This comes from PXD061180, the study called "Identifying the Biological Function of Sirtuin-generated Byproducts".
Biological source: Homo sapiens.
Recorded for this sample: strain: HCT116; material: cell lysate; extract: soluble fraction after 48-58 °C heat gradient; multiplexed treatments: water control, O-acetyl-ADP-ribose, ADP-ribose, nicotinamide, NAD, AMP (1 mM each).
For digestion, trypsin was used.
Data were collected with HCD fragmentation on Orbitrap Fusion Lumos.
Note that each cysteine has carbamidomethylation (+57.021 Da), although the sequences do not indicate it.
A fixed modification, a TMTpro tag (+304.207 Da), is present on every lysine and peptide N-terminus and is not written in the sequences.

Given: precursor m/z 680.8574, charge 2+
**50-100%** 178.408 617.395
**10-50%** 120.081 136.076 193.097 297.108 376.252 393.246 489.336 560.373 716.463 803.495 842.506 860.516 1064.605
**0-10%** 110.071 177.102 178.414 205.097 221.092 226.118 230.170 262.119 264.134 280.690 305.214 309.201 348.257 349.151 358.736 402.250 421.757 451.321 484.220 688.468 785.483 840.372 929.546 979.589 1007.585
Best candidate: AIAGVSGFGYD [very high, 99%]
Chemical formula: C56[13C]7H94N12[15N]2O19
Calculated monoisotopic mass: 1359.6995 Da
Precursor mass error: +0.5 ppm
Bond coverage: 9 of 10
Protein match: Eukaryotic translation initiation factor 3 subunit G (EIF3G, O75821)
Position in protein: 296-306
Protein's organism: Homo sapiens
Residues the ladder does not order: Y10-D11
Ion assignments:
immonium F	120.081
immonium Y	136.076
int(GF-CO)	177.102
int(GY-CO)	193.097
int(GF)	205.097
int(GY)	221.092
int(GFG)	262.119
y(2)	297.108
whole tag	305.214
a(1)	348.257
int(SGFG)	349.151
b(1)	376.252
b(2)	489.336
b(3)	560.373
b(4)	617.395
a(5)	688.468
b(5)	716.463
b(6)-H2O	785.483
b(6)	803.495
b(7)-H2O	842.506
b(7)	860.516
a(8)	979.589
b(8)	1007.585
b(9)	1064.605